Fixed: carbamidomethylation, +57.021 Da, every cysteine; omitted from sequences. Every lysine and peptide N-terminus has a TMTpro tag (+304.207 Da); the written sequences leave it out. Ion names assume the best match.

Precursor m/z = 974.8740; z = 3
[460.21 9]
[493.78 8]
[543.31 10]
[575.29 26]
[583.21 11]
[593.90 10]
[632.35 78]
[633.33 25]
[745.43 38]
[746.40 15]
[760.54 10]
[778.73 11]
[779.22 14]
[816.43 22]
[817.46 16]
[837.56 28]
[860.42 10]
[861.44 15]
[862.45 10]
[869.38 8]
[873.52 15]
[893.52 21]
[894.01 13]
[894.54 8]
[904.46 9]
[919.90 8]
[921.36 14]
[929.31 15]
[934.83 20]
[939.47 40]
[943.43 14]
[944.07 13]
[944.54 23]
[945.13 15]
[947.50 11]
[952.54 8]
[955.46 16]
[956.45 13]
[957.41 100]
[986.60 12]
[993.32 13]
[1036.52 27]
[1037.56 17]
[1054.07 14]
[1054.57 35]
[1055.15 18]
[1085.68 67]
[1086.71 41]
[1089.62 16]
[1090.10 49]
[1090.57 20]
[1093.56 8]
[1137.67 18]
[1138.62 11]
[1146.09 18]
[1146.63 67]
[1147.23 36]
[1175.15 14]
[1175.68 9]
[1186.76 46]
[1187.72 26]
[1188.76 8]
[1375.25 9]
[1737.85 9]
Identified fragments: [(460.21, "y4"), (575.29, "y5 +D"), (745.43, "y7 +IG"), (816.43, "y8 +A"), (1036.52, "y10 +GY"), (869.38, "y16^2"), (919.90, "y17^2 +T"), (760.54, "b7"), (873.52, "b8 +L"), (986.60, "b9 +L"), (493.78, "b9^2"), (1085.68, "b10 +V"), (1186.76, "b11 +T"), (593.90, "b11^2"), (893.52, "b16^2"), (944.54, "b17^2 +T"), (1054.57, "b19^2 +GY"), (1090.10, "b20^2 +A"), (632.35, "y6 or b5"), (1146.09, "y22^2 or b21^2"), (746.40, "y7 isotope"), (1037.56, "y10 isotope"), (1086.71, "b10 isotope"), (1187.72, "b11 isotope")]
Interpretation: AAGAGAGLLVTPELFLTGYAIGDDVAR, 0.90
Modifications: only the fixed ones
Formula: C126[13C]7H213N31[15N]2O40
Error: +6.1 ppm
Matched intensity: 46%
Backbone bonds with an ion: 11 of 26
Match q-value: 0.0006
Source protein: 5-aminopentanamidase (KY5_1237c, A0A291Q425)
Observed mass: 2921.600 Da
Order not fixed by the main ion series: A1-G7, P12-L16, G18-Y19, I21-G22, D24-R27

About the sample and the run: The analysed material came from Streptomyces formicae. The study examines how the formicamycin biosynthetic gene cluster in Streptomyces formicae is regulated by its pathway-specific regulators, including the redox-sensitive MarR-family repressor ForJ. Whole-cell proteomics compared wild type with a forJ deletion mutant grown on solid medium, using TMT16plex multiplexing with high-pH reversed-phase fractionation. The sample: material: whole-cell biomass; medium: SFM agar; time: 5 days growth. Digestion: trypsin. Data were collected with CID fragmentation on Orbitrap Eclipse. Fragment m/z values are accurate only to about 0.5.